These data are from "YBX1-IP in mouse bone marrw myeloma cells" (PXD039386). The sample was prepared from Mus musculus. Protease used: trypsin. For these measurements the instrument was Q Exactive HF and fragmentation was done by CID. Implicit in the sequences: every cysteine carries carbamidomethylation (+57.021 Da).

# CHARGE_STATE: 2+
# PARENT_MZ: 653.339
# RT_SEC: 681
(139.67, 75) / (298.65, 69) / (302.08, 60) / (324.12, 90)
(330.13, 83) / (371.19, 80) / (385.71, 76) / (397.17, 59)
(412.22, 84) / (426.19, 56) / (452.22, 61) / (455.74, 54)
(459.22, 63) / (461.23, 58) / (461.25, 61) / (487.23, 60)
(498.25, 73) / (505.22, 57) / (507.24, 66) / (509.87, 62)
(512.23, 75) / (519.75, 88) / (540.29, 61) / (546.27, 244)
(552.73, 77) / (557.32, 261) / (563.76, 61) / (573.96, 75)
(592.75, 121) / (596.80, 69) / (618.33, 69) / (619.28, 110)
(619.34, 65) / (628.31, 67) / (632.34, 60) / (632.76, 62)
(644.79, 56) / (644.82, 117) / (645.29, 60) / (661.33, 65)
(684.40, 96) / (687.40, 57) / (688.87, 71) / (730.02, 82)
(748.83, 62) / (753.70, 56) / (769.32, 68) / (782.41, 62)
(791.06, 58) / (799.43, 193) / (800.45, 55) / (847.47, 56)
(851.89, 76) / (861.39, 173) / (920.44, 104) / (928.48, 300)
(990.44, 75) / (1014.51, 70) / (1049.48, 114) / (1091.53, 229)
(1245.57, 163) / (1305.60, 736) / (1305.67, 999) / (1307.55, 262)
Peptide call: TLYEDKPPNTK (confidence 90%)
Modifications: none | Elemental formula: C58H92N14O20 | Explained intensity: 32% | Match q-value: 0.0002
Labelled peaks: precursor = 1305.67, y8 = 928.48, y9++ = 546.27, y9 = 1091.53, y7 = 799.43, precursor-NH3++ = 644.82, y6 = 684.40, b4 = 507.24, y7-NH3 = 782.41, y8-H2O++ = 455.74